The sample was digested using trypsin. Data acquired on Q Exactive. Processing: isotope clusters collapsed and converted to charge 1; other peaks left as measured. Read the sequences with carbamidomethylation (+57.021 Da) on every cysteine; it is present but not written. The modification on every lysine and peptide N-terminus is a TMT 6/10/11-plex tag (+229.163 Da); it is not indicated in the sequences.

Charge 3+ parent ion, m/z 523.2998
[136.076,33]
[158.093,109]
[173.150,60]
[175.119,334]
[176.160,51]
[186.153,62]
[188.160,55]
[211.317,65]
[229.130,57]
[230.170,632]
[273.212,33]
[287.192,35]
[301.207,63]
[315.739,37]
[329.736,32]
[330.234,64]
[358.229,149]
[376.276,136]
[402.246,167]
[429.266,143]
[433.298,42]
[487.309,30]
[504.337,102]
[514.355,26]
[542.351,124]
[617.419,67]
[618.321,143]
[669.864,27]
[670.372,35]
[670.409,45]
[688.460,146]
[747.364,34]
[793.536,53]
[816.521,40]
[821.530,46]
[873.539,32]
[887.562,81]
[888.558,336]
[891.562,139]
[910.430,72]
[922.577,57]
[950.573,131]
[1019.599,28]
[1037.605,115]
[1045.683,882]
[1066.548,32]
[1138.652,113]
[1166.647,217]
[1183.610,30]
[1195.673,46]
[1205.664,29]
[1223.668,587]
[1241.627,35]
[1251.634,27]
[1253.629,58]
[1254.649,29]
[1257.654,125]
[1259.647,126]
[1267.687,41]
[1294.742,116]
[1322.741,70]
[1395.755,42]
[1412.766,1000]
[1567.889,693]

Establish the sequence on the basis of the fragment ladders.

Precursor m/z 523.2998, charge 3+, neutral mass 1566.878 Da.

Here is the y series, read from the C-terminus and starting from water plus a proton (19.018):
y1 175.119: +156.101 = R
y? 402.246: +227.127 = possibly A + R, or L/I + N, or Q + V
y? 618.321: +216.075 = possibly D + T, or E + S
y? 747.364: +129.043 = E
y? 910.430: +163.066 = Y
y? 1267.687: +357.257 = K(+229.16)
Spacing between the final y ion and MH+: 300.20 = A with the terminal +229.16

b series, N-terminal end first, starting from the mass of a proton (1.007):
b1 301.207: +300.200 = A with the terminal +229.16
b3 821.530: +520.323 = possibly K(+229.16) + Y
b4 950.573: +129.043 = E
b5 1037.605: +87.032 = S
b6 1166.647: +129.042 = E
b7 1223.668: +57.021 = G
b8 1322.741: +99.073 = V
Last b ion to whole peptide (MH+, less water): 227.13 = possibly A + R, or L/I + N, or Q + V

Across the two ladders, b 1322.741 to the complement of y 175.119: 71.03 = A

Match: AKYESEGVAR, calculated mass 1566.877 Da.

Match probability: 99%
Interpreted peaks:
175.119	y(1)
402.246	y(4)
618.321	y(6)
747.364	y(7)
910.430	y(8)
1267.687	y(9)
301.207	b(1)
329.736	b(2)²⁺
821.530	b(3)
950.573	b(4)
1037.605	b(5)
1166.647	b(6)
1223.668	b(7)
1322.741	b(8)
158.093	y(1)-NH3
229.130	y(2)-NH3
1019.599	b(5)-H2O
1205.664	b(7)-H2O
273.212	a(1)
793.536	a(3)
922.577	a(4)
1138.652	a(6)
1195.673	a(7)
1294.742	a(8)
1567.889	precursor
136.076	Y immonium
230.170	intact tag